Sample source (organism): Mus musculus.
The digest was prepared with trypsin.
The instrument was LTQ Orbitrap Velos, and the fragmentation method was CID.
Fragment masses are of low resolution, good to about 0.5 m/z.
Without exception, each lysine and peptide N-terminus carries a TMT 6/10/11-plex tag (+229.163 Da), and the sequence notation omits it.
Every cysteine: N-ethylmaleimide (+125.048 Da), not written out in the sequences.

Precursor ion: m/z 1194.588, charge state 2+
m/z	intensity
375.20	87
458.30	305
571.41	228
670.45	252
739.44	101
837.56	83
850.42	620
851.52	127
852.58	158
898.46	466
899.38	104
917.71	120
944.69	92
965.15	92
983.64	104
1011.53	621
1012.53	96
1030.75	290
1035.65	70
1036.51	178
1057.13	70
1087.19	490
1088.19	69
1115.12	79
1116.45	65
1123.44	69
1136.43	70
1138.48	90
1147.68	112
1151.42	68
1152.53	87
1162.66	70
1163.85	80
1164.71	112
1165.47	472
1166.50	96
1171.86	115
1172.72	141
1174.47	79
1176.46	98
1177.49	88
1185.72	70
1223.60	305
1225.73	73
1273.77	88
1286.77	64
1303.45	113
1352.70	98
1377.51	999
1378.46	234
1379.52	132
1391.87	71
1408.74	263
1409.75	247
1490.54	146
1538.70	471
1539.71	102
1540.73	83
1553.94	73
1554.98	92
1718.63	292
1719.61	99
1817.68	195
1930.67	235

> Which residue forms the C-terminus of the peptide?
Arginine, symbol R.

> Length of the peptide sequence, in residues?
Length: 19 residues.

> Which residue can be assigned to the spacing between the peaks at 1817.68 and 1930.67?
The residue mass of leucine or isoleucine (L/I) is 113.08, which matches the gap of 112.99.

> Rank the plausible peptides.
LDIVCIPDEADMGTADSLR
Confidence in the match: near certain
Other candidates: nothing close

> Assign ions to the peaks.
375.20 is y3 | 458.30 is b2 | 571.41 is b3 | 670.45 is b4 | 850.42 is y8 | 851.52 is y8 isotope | 898.46 is b5 | 899.38 is b5 isotope | 965.15 is y9 | 983.64 is a6 | 1011.53 is b6 | 1012.53 is b6 isotope | 1036.51 is y10 | 1165.47 is y11 | 1166.50 is y11 isotope | 1185.72 is precursor-H2O 2+ | 1223.60 is b8 | 1352.70 is b9 | 1377.51 is y13 | 1378.46 is y13 isotope | 1490.54 is y14 | 1538.70 is b11 | 1539.71 is b11 isotope | 1718.63 is y15 | 1719.61 is y15 isotope | 1817.68 is y16 | 1930.67 is y17

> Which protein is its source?
Translation initiation factor eIF2B subunit gamma (Eif2b3, B1AUN2), residues 73 to 91.

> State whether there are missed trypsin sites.
Missed cleavages: none.

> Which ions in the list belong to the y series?
y3, y8, y9, y10, y11, y13, y14, y15, y16 and y17.

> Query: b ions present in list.
b2, b3, b4, b5, b6, b8, b9 and b11.